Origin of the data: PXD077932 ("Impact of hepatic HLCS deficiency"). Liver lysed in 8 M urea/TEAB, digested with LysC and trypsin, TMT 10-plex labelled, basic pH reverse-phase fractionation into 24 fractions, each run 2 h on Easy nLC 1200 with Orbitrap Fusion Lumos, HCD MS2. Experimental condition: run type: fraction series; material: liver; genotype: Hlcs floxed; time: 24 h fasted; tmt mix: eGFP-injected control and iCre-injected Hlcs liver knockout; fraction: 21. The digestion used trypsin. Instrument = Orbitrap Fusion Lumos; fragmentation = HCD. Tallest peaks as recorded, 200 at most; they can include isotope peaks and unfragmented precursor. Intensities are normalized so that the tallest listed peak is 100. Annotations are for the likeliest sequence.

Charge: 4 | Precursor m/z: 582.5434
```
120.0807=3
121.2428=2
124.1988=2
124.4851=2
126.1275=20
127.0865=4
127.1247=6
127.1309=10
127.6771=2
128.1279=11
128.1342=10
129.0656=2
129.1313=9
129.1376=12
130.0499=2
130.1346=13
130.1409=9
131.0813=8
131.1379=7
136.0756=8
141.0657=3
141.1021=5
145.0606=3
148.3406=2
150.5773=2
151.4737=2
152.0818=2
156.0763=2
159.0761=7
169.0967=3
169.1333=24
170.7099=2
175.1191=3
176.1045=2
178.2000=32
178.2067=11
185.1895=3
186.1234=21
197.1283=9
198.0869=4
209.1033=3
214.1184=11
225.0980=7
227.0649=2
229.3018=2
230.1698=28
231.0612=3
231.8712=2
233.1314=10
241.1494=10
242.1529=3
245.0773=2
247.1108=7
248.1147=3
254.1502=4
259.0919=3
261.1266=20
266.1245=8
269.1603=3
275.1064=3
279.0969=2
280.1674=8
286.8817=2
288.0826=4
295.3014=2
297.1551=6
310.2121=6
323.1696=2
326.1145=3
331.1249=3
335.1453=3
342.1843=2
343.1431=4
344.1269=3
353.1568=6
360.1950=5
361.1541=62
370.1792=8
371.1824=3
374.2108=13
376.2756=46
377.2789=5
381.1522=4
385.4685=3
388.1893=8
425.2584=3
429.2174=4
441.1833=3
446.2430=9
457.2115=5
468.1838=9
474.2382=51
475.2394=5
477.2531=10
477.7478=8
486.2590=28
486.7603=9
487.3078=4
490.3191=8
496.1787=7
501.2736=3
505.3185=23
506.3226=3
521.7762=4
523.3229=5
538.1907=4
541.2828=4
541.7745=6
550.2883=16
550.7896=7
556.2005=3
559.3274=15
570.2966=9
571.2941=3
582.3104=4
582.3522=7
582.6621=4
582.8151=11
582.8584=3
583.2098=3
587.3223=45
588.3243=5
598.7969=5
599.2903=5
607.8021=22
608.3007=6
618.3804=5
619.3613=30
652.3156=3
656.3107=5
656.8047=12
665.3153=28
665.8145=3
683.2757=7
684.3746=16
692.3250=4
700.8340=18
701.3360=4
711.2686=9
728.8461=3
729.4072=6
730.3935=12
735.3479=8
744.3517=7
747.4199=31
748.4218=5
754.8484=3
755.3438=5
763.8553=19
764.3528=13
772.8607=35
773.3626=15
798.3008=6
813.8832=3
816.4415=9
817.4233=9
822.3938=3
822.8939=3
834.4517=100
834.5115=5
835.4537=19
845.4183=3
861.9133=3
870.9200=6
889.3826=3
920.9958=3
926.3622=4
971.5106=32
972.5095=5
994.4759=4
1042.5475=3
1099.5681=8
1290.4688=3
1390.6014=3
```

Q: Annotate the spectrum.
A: 376.2756 -> y1, 505.3185 -> y2, 619.3613 -> y3, 747.4199 -> y4, 374.2108 -> y4++, 834.4517 -> y5, 971.5106 -> y6, 486.2590 -> y6++, 1042.5475 -> y7, 521.7762 -> y7++, 1099.5681 -> y8, 550.2883 -> y8++, 607.8021 -> y9++, 665.3153 -> y10++, 700.8340 -> y11++, 744.3517 -> y12++, 772.8607 -> y13++, 822.3938 -> y14++, 870.9200 -> y15++, 214.1184 -> b2, 361.1541 -> b3, 474.2382 -> b4, 587.3223 -> b5, 684.3746 -> b6, 487.3078 -> y2-H2O, 729.4072 -> y4-H2O, 730.3935 -> y4-NH3, 816.4415 -> y5-H2O, 817.4233 -> y5-NH3, 477.2531 -> y6-H2O++, 477.7478 -> y6-NH3++, 541.2828 -> y8-H2O++, 541.7745 -> y8-NH3++, 598.7969 -> y9-H2O++, 599.2903 -> y9-NH3++, 656.3107 -> y10-H2O++, 656.8047 -> y10-NH3++, 692.3250 -> y11-NH3++, 735.3479 -> y12-H2O++, 763.8553 -> y13-H2O++, 813.8832 -> y14-NH3++, 861.9133 -> y15-H2O++, 297.1551 -> b3-CH4SO, 343.1431 -> b3-H2O, 344.1269 -> b3-NH3, 457.2115 -> b4-NH3, 523.3229 -> b5-CH4SO, 570.2966 -> b5-NH3, 186.1234 -> a2, 446.2430 -> a4, 559.3274 -> a5, 129.0656 -> int GA, 131.0813 -> int SA-CO, 141.0657 -> int SA-H2O, 145.0606 -> int GS, 159.0761 -> int SA, 169.1333 -> int PV-CO, 197.1283 -> int PV, 209.1033 -> int AH, 225.0980 -> int HS, 231.0612 -> int DD, 233.1314 -> int M[+15.9949]L-CO, 247.1108 -> int VM[+15.9949], 254.1502 -> int PVG, 261.1266 -> int M[+15.9949]L, 266.1245 -> int GAH, 288.0826 -> int DDG, 310.2121 -> int LPV, 331.1249 -> int GSAD, 335.1453 -> int HSQ-H2O, 353.1568 -> int HSQ, 360.1950 -> int VM[+15.9949]L, 381.1522 -> int DGAH, 230.1698 -> cleaved tag, 126.1275 -> reporter, 127.1247 -> reporter, 127.1309 -> reporter, 128.1279 -> reporter, 128.1342 -> reporter, 129.1313 -> reporter, 129.1376 -> reporter, 130.1346 -> reporter, 130.1409 -> reporter, 131.1379 -> reporter, 248.1147 -> int VM[+15.9949] 13C, 377.2789 -> y1 13C, 475.2394 -> b4 13C, 486.7603 -> y6++ 13C, 506.3226 -> y2 13C, 550.7896 -> y8++ 13C, 588.3243 -> b5 13C, 608.3007 -> y9++ 13C, 665.8145 -> y10++ 13C, 701.3360 -> y11++ 13C, 748.4218 -> y4 13C, 764.3528 -> y13-H2O++ 13C, 773.3626 -> y13++ 13C, 822.8939 -> y14++ 13C, 835.4537 -> y5 13C, 972.5095 -> y6 13C

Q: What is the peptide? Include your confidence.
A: NVM[+15.9949]LLPVGSADDGAHSQNEK[+229.1629]
Conf.: high, 99%

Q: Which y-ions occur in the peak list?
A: y1, y2, y3, y4, y5, y6, y7, y8, y9, y10, y11, y12, y13, y14 and y15.

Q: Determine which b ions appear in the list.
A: b2, b3, b4, b5 and b6.